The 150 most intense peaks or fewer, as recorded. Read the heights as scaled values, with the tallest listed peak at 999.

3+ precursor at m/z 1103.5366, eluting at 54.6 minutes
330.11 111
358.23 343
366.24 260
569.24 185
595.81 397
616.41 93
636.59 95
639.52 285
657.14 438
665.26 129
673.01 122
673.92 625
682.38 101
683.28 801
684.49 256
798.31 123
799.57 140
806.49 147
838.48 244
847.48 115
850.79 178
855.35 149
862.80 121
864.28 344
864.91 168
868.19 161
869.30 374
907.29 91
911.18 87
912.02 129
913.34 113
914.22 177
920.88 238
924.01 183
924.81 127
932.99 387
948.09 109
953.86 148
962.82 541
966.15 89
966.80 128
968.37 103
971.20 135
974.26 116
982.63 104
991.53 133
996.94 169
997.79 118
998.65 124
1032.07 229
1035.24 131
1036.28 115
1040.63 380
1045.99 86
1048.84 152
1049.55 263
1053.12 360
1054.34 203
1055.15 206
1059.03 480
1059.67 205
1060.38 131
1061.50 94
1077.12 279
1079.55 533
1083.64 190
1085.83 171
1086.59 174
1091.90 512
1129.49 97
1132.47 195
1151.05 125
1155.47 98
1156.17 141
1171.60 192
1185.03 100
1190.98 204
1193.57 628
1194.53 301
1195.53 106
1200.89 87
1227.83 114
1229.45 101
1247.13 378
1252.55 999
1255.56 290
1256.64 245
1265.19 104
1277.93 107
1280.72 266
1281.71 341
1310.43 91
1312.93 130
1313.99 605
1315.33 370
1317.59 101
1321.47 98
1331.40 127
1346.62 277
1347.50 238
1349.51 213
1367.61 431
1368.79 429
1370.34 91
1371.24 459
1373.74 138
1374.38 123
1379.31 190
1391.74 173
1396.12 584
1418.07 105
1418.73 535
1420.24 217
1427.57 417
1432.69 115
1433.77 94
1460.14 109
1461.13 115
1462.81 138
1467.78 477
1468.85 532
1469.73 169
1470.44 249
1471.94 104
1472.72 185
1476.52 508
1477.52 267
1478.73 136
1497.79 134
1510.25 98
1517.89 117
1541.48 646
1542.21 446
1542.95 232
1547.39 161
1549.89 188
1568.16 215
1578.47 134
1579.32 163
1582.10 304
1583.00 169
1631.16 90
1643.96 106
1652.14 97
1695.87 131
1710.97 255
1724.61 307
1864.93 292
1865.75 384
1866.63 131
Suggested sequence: (+229.16)-QPPGTQQSHSS(+79.97)PGEITSSPQGLDNPALLR
Match confidence: 0.85
Competing matches: (+229.16)-QPPGTQQSHS(+79.97)SPGEITSSPQGLDNPALLR (confidence 0.10)
The site of the modification is ambiguous.
Calculated monoisotopic mass: 3307.6037 Da; Mass error: -4.8 ppm; Explained intensity: 30%; Backbone bonds with an ion: 16 of 28; Protein match: Protein DDI1 homolog 2 (DDI2, Q5TDH0); Species: Homo sapiens; Measured neutral mass: 3307.588 Da
Peak assignments for the first candidate: 683.28 y6, 1541.48 b12, 1193.57 y11, 673.92 b11-H3PO4++, 1313.99 b23++, 1476.52 y28++, 1367.61 y13, 1368.79 y13 isotope, 1427.57 y27++, 595.81 b9++, 932.99 y18++, 1865.75 y18 isotope, 1247.13 b22-H2O++, 864.28 b14++, 358.23 b1, 1194.53 y11 isotope, 1864.93 y18, 1346.62 b11-H3PO4, 1280.72 y12, 920.88 b15++, 1347.50 b11-H3PO4 isotope, 1568.16 b28++, 1379.31 y26++, 569.24 y5, 1060.38 y20++, 665.26 y6-H2O, 798.31 y7, 330.11 a1, 968.37 y9

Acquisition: This sample is of Homo sapiens origin. The sample: strain: HEK293T; material: cells; extract: phosphopeptide enrichment (Fe-NTA); fraction: 6. For digestion, trypsin was used. Acquisition: CID on Orbitrap Fusion Lumos. MS2 resolution: low (0.5 m/z tolerance).